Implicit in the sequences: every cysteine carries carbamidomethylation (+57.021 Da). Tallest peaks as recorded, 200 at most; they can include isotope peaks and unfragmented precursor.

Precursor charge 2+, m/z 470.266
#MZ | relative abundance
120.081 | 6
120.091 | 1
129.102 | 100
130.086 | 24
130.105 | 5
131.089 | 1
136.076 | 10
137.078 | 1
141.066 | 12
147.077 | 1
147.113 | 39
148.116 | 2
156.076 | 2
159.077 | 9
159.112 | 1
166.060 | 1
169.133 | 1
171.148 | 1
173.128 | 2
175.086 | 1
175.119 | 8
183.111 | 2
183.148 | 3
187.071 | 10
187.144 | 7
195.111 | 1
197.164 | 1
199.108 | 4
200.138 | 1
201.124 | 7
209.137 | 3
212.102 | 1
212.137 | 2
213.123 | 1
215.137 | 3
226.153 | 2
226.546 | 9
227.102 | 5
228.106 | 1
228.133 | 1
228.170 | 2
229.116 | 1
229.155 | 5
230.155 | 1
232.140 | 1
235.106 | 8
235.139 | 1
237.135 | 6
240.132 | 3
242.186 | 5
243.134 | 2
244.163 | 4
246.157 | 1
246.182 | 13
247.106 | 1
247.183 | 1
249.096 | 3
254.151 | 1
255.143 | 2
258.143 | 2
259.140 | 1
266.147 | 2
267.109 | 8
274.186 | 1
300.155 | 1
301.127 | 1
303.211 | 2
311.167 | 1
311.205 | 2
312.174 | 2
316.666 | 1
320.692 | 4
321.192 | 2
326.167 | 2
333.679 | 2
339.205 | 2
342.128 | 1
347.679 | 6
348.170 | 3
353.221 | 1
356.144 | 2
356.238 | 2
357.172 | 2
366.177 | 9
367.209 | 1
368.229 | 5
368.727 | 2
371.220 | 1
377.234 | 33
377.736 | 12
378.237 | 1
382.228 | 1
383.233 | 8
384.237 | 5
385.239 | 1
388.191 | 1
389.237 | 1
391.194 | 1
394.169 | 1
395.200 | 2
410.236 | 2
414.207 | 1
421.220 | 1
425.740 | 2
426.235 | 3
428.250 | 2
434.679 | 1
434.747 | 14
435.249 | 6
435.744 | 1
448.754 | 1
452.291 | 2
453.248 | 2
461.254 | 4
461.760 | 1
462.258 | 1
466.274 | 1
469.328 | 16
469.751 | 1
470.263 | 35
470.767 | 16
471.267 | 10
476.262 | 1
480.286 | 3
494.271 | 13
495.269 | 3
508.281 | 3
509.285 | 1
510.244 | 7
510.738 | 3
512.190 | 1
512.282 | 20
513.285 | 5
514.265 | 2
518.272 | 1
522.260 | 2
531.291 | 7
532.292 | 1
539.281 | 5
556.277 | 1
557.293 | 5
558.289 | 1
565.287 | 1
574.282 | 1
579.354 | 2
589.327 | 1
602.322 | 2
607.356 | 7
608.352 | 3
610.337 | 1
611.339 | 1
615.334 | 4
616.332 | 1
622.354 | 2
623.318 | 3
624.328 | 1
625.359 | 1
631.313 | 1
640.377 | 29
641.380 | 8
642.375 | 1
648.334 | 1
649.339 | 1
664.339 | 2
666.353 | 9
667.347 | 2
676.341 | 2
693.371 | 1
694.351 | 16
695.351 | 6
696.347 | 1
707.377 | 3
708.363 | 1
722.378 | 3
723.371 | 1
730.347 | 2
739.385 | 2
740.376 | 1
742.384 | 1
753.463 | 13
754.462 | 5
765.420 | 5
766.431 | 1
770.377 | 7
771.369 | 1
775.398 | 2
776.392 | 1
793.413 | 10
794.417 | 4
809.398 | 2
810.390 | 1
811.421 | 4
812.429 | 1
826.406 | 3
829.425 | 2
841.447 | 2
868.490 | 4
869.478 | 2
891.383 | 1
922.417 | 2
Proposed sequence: ADLKEHVK (firm, 99%)
Chemical formula: C41H70N12O13
Theoretical neutral mass: 938.5185 Da
Explained intensity: 62%
Backbone bonds with an ion: 7 of 7
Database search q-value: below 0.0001
Protein match: Iron-sulfur cluster carrier protein (Ferpe_0461, H9UAQ7)
Location: 14-21
Peptide ends: one end was not made by the enzyme
Order taken from the database: none
What each peak is:
mz,ion
129.102,y1-H2O
130.086,y1-NH3
130.105,y1-H2O M+1
131.089,y1-NH3 M+1
147.113,y1
148.116,y1 M+1
159.077,a2
187.071,b2
209.137,internal HV-CO
228.170,y2-H2O
229.155,y2-NH3
237.135,internal HV
240.132,internal KE-H2O
242.186,internal LK
246.182,y2
247.183,y2 M+1
258.143,internal KE
267.109,internal EH
300.155,b3
320.692,y5++
321.192,y5++ M+1
347.679,b6++
366.177,internal EHV
368.229,y6-H2O++
368.727,y6-H2O++ M+1
377.234,y6++
377.736,y6++ M+1
378.237,y6++ M+2
410.236,b4-H2O
425.740,y7-H2O++
426.235,y7-NH3++
428.250,b4
434.747,y7++
435.249,y7++ M+1
470.263,p++
470.767,p++ M+1
471.267,p++ M+2
494.271,y4-H2O
512.282,y4
513.285,y4 M+1
539.281,b5-H2O
557.293,b5
640.377,y5
641.380,y5 M+1
666.353,a6
676.341,b6-H2O
694.351,b6
695.351,b6 M+1
753.463,y6
754.462,y6 M+1
765.420,a7
776.392,b7-NH3
793.413,b7
794.417,b7 M+1
868.490,y7

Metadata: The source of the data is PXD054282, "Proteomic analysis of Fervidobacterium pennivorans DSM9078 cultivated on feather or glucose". The specimen is from Fervidobacterium pennivorans DSM 9078. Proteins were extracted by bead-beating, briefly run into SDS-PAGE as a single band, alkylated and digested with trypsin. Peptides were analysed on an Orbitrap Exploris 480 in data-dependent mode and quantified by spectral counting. The sample: strain: DSM 9078; genome: CP003260. The proteins had been digested by trypsin. The mass spectrometer was Orbitrap Exploris 480.